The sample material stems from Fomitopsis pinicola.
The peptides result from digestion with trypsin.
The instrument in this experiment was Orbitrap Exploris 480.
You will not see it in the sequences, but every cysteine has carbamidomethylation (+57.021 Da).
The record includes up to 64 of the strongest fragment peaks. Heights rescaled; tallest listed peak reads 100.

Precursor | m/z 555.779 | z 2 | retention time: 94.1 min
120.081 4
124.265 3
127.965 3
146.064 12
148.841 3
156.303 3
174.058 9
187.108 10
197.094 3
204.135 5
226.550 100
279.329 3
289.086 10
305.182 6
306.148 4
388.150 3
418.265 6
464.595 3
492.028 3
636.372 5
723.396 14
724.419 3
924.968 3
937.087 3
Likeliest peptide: (+42.01)-MDVSFALTGK - 99%
PTMs: acetylation on the N-terminus; Elemental formula: C49H79N11O16S; Matched intensity: 38%; Backbone bonds with an ion: 7 of 9; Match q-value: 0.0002; Source protein: Proteasome subunit beta (FOMPIDRAFT_150898, S8FPX2); Order taken from the database: F5-A6, G9-K10
Peak labels: y7 723.396, a1 146.064, y2-NH3 187.108, b2 289.086, b1 174.058, y3 305.182, y4 418.265, y2 204.135, y6 636.372, imm. F 120.081, b3 388.150